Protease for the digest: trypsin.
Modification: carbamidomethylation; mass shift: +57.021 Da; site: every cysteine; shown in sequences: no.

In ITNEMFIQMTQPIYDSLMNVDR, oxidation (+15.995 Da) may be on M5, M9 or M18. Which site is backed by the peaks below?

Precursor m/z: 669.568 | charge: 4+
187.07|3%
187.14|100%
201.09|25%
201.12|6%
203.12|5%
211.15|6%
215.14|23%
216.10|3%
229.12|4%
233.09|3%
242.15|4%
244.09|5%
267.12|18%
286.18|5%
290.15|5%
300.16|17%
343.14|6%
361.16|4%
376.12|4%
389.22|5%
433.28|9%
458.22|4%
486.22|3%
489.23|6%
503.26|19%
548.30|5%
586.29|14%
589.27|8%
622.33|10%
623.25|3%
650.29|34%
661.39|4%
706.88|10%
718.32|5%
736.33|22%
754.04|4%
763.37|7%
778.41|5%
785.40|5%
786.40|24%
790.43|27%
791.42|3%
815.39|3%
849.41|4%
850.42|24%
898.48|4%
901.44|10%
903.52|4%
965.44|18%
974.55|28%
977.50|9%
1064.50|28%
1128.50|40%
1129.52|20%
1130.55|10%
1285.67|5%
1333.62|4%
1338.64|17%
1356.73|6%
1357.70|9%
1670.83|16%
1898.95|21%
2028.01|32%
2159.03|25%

M18 is the site: ITNEMFIQMTQPIYDSLM(ox)NVDR. A fit to y5 at 650.29, y7 at 850.42 and y9 at 1128.50 is obtained with M18 and not with M9. Compatible with y5 at 650.29, y7 at 850.42 and y9 at 1128.50: M18. Not compatible: M5.

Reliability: 99%
What each peak is: 290.15 is y2, 389.22 is y3, 503.26 is y4, 650.29 is y5, 763.37 is y6, 850.42 is y7, 965.44 is y8, 1128.50 is y9, 1338.64 is y11, 215.14 is b2, 458.22 is b4, 589.27 is b5, 736.33 is b6, 849.41 is b7, 586.29 is y5-CH4SO, 901.44 is y8-CH4SO, 1064.50 is y9-CH4SO, 718.32 is b6-H2O, 187.14 is a2, 201.12 is SL internal, 211.15 is PI internal, 216.10 is TN internal, 233.09 is MT internal, 242.15 is IQ internal, 244.09 is NE internal, 343.14 is QMT-H2O internal, 361.16 is QMT internal, 489.23 is PIYD internal